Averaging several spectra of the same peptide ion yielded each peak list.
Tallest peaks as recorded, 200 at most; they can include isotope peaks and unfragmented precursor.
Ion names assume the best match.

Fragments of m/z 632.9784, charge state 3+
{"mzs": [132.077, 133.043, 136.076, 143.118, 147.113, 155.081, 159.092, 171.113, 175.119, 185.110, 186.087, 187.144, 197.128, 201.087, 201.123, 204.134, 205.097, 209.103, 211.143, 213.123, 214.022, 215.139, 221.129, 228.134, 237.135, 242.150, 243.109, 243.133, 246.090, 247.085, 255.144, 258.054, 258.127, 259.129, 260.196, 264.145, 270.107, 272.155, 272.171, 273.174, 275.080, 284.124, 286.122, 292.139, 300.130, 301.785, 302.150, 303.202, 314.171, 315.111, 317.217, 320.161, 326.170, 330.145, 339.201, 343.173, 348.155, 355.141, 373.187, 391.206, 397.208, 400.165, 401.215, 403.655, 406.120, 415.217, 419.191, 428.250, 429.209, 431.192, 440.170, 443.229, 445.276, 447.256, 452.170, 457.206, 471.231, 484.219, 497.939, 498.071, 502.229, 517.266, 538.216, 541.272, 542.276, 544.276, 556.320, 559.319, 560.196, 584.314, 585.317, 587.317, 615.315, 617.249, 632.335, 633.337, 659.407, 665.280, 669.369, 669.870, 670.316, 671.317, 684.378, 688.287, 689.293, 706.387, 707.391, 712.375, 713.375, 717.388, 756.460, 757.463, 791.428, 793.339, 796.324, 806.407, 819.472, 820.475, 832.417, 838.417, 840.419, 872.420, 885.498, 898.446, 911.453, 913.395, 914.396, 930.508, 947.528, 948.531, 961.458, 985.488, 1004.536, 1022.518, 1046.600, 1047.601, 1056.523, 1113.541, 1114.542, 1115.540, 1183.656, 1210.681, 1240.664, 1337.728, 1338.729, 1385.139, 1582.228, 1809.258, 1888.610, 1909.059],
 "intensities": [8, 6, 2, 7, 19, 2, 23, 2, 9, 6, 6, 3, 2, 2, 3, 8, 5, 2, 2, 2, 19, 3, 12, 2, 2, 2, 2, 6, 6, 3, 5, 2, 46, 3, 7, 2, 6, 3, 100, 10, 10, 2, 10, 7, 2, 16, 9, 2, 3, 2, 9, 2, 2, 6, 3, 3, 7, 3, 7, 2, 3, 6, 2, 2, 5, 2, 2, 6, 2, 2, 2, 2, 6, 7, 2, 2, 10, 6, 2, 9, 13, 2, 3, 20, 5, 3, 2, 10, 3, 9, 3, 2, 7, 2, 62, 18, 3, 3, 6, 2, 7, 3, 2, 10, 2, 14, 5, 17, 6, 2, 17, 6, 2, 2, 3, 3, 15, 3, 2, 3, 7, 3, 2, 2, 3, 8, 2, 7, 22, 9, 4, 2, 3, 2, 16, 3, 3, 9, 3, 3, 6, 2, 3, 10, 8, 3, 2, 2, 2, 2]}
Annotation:
y1 +K 147.113
y2 +L 260.196
y3 +G 317.217
y4 +Q 445.276
y5 +N 559.319
y6 +F 706.387
y7 +I 819.472
y8 +Q 947.528
y9 +V 1046.600
y10 +H 1183.656
y12 +PG 1337.728
y12++ 669.369
y14++ +NC[+57.0215] 806.407
b2 +PM[+57.0215] 286.122
b3 +N 400.165
b4 +C[+57.0215] 560.196
y4-NH3 428.250
y8-NH3 930.508
a2 258.127
PGH internal 292.139
NQG internal 300.130
C[+57.0215]PG internal 315.111
PGHV internal 391.206
C[+57.0215]PGH internal 452.170
immonium C(cam) 133.043
a2 isotope 259.129
y12++ isotope 669.870
y6 isotope 707.391
y7 isotope 820.475
y8 isotope 948.531
y9 isotope 1047.601
y12 isotope 1338.729
Interpretation: PM[+57.0215]NC[+57.0215]PGHVQIFNQGLK (confidence 60%); alternatively [+57.0215]-PMNC[+57.0215]PGHVQIFNQGLK (confidence 35%)
Localization is not certain.
Species: Escherichia coli

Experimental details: This sample is of Escherichia coli origin. Fragmentation = HCD.